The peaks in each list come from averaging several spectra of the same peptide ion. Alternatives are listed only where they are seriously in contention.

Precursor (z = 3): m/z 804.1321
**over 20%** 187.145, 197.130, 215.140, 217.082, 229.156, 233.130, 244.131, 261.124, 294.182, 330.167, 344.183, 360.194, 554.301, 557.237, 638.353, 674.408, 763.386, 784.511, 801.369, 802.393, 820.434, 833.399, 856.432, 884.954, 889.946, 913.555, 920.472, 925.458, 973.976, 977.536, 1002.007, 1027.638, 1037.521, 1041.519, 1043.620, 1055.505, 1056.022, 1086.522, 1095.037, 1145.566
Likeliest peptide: PIVVDLRQQSFTIEGLAVGVIR (uncertain, 60%) / another sequence or form (uncertain, 40%)
Identified fragments: 913.555 [y9], 784.511 [y8]

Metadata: The material is from Escherichia coli. Fragmentation = HCD.